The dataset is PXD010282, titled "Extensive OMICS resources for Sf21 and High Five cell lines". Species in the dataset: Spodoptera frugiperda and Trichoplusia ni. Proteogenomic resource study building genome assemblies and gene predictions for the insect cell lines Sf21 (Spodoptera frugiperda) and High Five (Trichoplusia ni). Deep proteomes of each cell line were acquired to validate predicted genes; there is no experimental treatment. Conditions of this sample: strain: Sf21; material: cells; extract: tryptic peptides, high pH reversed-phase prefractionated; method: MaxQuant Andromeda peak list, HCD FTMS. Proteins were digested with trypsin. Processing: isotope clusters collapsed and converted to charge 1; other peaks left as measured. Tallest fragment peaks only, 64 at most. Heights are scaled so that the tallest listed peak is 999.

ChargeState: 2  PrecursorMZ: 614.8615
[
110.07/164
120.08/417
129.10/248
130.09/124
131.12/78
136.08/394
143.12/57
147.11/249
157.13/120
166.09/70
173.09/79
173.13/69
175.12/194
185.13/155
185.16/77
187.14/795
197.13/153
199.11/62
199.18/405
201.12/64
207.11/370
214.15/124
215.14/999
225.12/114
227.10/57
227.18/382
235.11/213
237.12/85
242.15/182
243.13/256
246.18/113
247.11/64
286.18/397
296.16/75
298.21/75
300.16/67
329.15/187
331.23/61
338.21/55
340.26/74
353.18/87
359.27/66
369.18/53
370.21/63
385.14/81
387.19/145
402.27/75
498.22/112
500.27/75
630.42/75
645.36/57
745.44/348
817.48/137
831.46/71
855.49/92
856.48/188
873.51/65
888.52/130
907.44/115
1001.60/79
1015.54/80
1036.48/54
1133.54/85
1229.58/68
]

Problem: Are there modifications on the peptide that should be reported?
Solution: The answer is yes: deamidation on N5.

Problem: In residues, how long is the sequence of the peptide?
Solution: 11 residues long.

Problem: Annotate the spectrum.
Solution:
mz,ion
147.11,y1 +K
246.18,y2 +V
359.27,y3 +I
630.42,y6 +SAL
745.44,y7 +N(+0.98)
873.51,y8 +Q
243.13,b2 +EL
129.10,y1-H2O
130.09,y1-NH3
855.49,y8-H2O
856.48,y8-NH3
225.12,b2-H2O
338.21,b3-H2O
215.14,a2
298.21,ALI internal
387.19,N(+0.98)SAL internal

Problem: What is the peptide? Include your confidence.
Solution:
#1 ELLQN(+0.98)SALIVK (secure)

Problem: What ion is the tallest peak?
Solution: Peak m/z 215.14 -> a2: the first 2 residues (EL), charge 1+, minus CO.

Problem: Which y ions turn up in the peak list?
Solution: y1, y2, y3, y6, y7 and y8.

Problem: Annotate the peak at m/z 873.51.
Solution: Ion y8 is the peak at m/z 873.51: the last 8 residues (QNSALIVK), charge 1+.

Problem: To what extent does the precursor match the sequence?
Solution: Theoretical m/z = 614.8610, thus error = +0.8 ppm.